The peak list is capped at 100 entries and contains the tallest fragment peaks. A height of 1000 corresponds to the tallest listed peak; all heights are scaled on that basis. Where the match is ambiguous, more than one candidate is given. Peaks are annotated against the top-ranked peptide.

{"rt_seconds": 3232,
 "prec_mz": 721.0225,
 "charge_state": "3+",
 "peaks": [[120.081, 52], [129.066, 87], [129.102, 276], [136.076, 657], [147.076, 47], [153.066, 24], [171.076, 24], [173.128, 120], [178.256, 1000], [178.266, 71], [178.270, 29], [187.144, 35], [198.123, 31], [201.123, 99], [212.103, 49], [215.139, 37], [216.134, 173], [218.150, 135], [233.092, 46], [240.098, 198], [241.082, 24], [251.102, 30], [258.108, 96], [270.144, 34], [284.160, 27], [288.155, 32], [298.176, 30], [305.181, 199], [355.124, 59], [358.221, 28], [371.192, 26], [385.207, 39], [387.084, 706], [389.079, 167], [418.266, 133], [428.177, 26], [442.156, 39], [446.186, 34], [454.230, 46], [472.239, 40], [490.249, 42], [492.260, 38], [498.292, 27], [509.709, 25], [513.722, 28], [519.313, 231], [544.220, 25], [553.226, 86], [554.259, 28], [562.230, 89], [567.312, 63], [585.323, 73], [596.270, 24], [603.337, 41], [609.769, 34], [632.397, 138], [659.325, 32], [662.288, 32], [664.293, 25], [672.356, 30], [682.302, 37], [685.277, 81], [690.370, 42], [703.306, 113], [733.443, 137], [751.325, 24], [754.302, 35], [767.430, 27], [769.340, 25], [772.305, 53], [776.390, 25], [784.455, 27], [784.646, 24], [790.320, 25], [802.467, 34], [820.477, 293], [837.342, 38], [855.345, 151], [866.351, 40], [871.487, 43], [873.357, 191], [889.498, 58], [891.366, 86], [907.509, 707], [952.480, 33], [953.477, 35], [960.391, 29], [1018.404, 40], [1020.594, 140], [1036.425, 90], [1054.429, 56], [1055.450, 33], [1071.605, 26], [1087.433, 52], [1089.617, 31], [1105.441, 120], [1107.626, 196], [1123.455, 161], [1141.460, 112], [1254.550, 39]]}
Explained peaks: 136.076 is immonium Y, 187.144 is internal-TL-CO, 198.123 is internal-SK-H2O, 201.123 is y2-NH3, 215.139 is internal-TL, 216.134 is internal-SK, 218.150 is y2, 233.092 is internal-YS-H2O, 240.098 is b2-H2O, 241.082 is b2-NH3, 251.102 is internal-YS, 258.108 is b2, 288.155 is y3-NH3, 305.181 is y3, 355.124 is b3-H2O, 358.221 is y7-H2O^2, 418.266 is y4, 442.156 is b4-H2O, 446.186 is b8^2, 519.313 is y5, 562.230 is b10-H2O^2, 632.397 is y6, 662.288 is b12-H2O^2, 685.277 is b6-H2O, 733.443 is y7, 772.305 is b7-H2O, 790.320 is b7, 802.467 is y8-H2O, 820.477 is y8, 873.357 is b8-H2O, 889.498 is y9-H2O, 891.366 is b8, 907.509 is y9, 952.480 is y18^2, 1020.594 is y10, 1036.425 is b9-H2O, 1054.429 is b9, 1089.617 is y11-H2O, 1107.626 is y11, 1123.455 is b10-H2O, 1141.460 is b10, 1254.550 is b11
Best hit: EQDSKDSTYSLSSTLTLSKA
ID confidence: 99%
PTMs: none
Chemical formula: C90H149N23O38
Mass error: +1.1 ppm
Backbone bonds with an ion: 13 of 19
Measured neutral mass: 2160.046 Da

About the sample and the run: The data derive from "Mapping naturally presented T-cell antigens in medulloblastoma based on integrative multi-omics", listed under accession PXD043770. Sampled organism(s): Homo sapiens. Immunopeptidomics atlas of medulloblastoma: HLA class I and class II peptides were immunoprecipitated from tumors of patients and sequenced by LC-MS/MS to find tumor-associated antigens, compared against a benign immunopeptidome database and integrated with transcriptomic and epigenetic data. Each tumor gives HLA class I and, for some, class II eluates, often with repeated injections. Conditions of this sample: material: brain tumor tissue; clinical group: medulloblastoma; extract: HLA class II immunoprecipitation (Tü39 and L243). No protease step here; the peptides were measured undigested. The peptide ions were fragmented by HCD; the mass spectrometer was Orbitrap Fusion Lumos.